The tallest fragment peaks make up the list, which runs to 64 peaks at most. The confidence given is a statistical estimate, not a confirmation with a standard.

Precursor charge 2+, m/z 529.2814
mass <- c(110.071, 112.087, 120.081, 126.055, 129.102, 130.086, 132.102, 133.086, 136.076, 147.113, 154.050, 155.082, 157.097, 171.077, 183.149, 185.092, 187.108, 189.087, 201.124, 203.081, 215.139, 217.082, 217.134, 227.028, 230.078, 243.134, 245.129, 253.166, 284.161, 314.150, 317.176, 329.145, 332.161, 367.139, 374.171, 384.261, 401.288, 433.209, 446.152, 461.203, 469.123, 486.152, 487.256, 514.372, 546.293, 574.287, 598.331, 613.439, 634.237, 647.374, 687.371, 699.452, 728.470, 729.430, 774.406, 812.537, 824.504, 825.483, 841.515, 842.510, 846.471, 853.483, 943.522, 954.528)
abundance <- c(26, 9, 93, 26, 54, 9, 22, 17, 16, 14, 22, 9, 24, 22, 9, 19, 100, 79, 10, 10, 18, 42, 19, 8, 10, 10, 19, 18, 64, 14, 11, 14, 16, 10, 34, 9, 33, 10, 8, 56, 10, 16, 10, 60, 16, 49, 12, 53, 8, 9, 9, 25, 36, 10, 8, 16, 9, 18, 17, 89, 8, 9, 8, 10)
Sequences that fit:
1. SPFEIISPPA [very strong]
Modified residues: none | Calculated monoisotopic mass: 1056.5492 Da | Explained intensity: 34% | Backbone bonds with an ion: 7 of 9 | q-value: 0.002 | Protein match: Microtubule-associated protein 1A (MAP1A, P78559) | Taxon: Homo sapiens | Precursor neutral mass: 1056.548 Da | Residues whose order the peaks leave open: S1-P2, P9-A10
Annotation: 120.081: imm F; 157.097: a2; 185.092: b2; 187.108: y2; 284.161: y3; 314.150: b3-H2O; 332.161: b3; 374.171: PFE internal; 433.209: a4; 461.203: b4; 487.256: PFEI internal; 546.293: a5; 574.287: b5; 687.371: b6; 774.406: b7
Looks chimeric with: SENDVIRLI (2+), giving 132.102: y1; 217.082: b2; 401.288: y3; 446.152: b4; 514.372: y4; 613.439: y5; 728.470: y6; 842.510: y7

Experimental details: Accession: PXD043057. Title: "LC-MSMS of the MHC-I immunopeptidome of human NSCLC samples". The sample derives from Homo sapiens. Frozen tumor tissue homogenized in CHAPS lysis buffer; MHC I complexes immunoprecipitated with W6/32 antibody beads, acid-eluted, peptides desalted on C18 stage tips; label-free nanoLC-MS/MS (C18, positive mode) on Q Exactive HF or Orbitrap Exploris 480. Sample conditions: material: lung tumor tissue; clinical group: non-small cell lung carcinoma; extract: MHC class I immunoprecipitation (W6/32), eluted peptides. Which protease was used? None; the peptides were measured undigested.